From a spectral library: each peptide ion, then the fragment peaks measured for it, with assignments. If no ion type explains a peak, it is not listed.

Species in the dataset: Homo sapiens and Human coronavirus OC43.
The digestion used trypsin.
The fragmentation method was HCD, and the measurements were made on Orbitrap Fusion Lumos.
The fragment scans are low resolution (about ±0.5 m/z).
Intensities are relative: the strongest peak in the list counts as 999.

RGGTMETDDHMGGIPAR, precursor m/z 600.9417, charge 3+
175.1  118 <y1>
197.1  335 <b2-NH3>
243.2  164 <a3>
246.2  317 <y2>
343.2  40 <y3>
485.2  72 <b5-H2O>
486.2  98 <b5-NH3>
503.2  960 <b5>
570.3  129 <y6>
616.2  999 <b11²⁺>
673.4  39 <b13²⁺>
701.3  80 <y7>
963.3  72 <b9>
964.3  40 <b9 13C>
Reliability: 0.98

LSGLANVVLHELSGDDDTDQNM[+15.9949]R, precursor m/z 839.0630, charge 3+
173.1  776 <a2>
201.1  601 <b2>
240.2  800 <b3-H2O>
258.2  663 <b3>
343.2  611 <a4>
564.4  529 <y4>
567.4  322 <b11²⁺>
635.1  353 <y11²⁺>
679.1  277 <y5>
762.3  466 <y6-H2O>
780.3  493 <y6>
824.8  379 <y14²⁺>
881.6  491 <y15²⁺>
1028.6  341 <y18-H2O²⁺>
1037.8  946 <y18²⁺>
1072.9  999 <y19²⁺>
1125.5  363 <y9>
1157.9  498 <y21²⁺>
1182.5  448 <y10>
1201.5  603 <y22²⁺>
1269.4  862 <y11>
1270.4  328 <y11 13C>
1382.6  339 <y12>
1511.6  277 <y13>
Reliability: 0.99